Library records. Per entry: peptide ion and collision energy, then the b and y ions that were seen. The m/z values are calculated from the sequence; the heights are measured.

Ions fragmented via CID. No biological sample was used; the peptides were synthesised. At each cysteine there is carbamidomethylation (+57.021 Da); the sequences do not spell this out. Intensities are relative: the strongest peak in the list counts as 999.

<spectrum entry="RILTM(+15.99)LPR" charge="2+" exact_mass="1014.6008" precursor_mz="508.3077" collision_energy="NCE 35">
<mass>744.444 859.507 746.423 841.496 631.360 175.119 272.172 484.324 385.256 633.339 383.277 270.192 532.291 373.715 421.252 372.725 317.173</mass>
<int>999 860 336 209 196 185 178 155 133 119 117 72 33 28 17 15 12</int>
<ann>"b6" "y7" "y6" "b7" "b5" "y1" "y2" "b4" "y3" "y5" "b3" "b2" "y4" "y6++" "b7++" "b6++" "y5++"</ann>
</spectrum>

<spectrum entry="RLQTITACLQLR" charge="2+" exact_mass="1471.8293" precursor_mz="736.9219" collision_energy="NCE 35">
<mass>1185.641 713.430 1298.725 1316.735 861.461 1057.582 944.498 1203.651 612.383 784.468 1075.593 689.376 649.866 974.545 593.324 658.871 602.329 760.413 529.295 529.346 499.299 380.710 398.251 357.219 416.262 431.234 472.753 538.300 288.203 270.192</mass>
<int>999 884 880 866 818 762 753 594 574 523 488 488 484 428 410 366 352 300 266 266 228 225 218 214 210 204 138 132 119 109</int>
<ann>"b10" "b6" "b11" "y11" "y7" "b9" "b8" "y10" "b5" "b7" "y9" "y5" "b11++" "y8" "b10++" "y11++" "y10++" "y6" "b9++" "y4" "b4" "y6++" "b3" "b6++" "y3" "y7++" "b8++" "y9++" "y2" "b2"</ann>
</spectrum>

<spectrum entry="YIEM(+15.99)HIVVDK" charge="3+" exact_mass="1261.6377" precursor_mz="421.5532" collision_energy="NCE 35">
<mass>493.752 550.294 277.155 460.277 558.773 406.197 429.231 402.191 361.208 710.420 690.292 147.113 501.260 573.361 345.649 355.713 451.726 262.140 287.184 803.376 902.444 553.233 857.455 181.108 986.498</mass>
<int>999 299 254 142 107 93 86 80 66 63 49 48 46 45 44 38 37 29 23 9 7 7 4 1 1</int>
<ann>"y8++" "y9++" "b2" "y4" "b9++" "b3" "y7++" "b6++" "y3" "y6" "b5" "y1" "b8++" "y5" "b5++" "y6++" "b7++" "y2" "y5++" "b6" "b7" "b4" "y7" "y3++" "y8"</ann>
</spectrum>

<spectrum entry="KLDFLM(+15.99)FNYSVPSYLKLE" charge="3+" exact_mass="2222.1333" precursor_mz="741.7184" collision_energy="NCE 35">
<mass>849.472 687.842 425.239 1374.676 982.005 1038.547 665.387 917.958 638.308 594.792 617.366 389.239 861.416 656.843 752.419 730.377 502.324 948.540 1035.572 261.145 764.401 474.774 1275.608 504.282 513.260 1188.576 911.470 599.821 518.290 1025.512 933.971 779.884 803.895 860.437 1048.026 242.186 456.238 357.213 1198.635 333.197 1312.678 309.186 1459.747 1721.824 1558.761</mass>
<int>999 442 374 153 138 112 104 88 83 50 47 43 42 40 38 38 37 28 22 21 21 21 19 18 16 14 14 13 13 11 11 10 10 9 9 6 5 4 3 2 1 1 1 1 1</int>
<ann>"y7" "b11++" "y7++" "b11" "b16++" "b17++" "y5" "b15++" "b10++" "b9++" "b5" "y3" "b14++" "y11++" "y6" "y12++" "y4" "y8" "y9" "y2" "b6" "y8++" "b10" "b4" "b8++" "b9" "b7" "y10++" "y9++" "b8" "y15++" "b13++" "y13++" "y14++" "y17++" "b2" "b7++" "b3" "y10" "y5++" "y11" "b5++" "y12" "b14" "b13"</ann>
</spectrum>